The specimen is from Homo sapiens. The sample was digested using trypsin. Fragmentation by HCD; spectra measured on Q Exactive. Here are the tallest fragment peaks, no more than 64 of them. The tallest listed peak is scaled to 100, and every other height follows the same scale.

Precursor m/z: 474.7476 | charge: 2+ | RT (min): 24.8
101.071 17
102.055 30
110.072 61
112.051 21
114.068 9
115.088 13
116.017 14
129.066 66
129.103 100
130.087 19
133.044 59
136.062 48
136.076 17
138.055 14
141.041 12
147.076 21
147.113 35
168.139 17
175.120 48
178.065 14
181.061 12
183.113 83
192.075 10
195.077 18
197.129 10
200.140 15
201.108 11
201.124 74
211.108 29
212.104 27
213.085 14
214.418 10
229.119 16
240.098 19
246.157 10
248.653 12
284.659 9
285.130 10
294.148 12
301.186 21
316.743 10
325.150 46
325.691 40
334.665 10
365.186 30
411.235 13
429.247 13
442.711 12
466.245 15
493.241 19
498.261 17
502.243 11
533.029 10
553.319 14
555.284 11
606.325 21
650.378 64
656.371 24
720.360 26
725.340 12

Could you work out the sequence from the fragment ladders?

The neutral mass is 947.481 Da for the 2+ precursor at m/z 474.7476.

The y series goes from the C-terminus, and its starting value is water plus a proton (19.018):
y1 147.113: +128.095 = K
y2 294.148: +147.035 = M(+15.99)
y3 365.186: +71.038 = A
y4 493.241: +128.055 = Q
y5 606.325: +113.084 = L/I
y6 720.360: +114.035 = N
The gap from the last y ion to the whole peptide (MH+) is 228.13, which corresponds to a mass that would fit D + L/I, or E + V

What the steps support is [228.13]NLQAM[+15.9949]K; they leave the rest open. L is written for L/I.

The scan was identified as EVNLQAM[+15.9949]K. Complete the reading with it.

228.13 = EV (calculated 228.111)
The peptide's calculated mass is 947.475 Da.

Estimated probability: 0.99
Labelled peaks:
147.113	y(1)
294.148	y(2)
365.186	y(3)
493.241	y(4)
606.325	y(5)
720.360	y(6)
229.119	b(2)
129.103	y(1)-H2O
130.087	y(1)-NH3
301.186	y(3)-CH4SO
429.247	y(4)-CH4SO
656.371	y(6)-CH4SO
211.108	b(2)-H2O
325.150	b(3)-H2O
102.055	a(1)
201.124	a(2)
101.071	immonium Q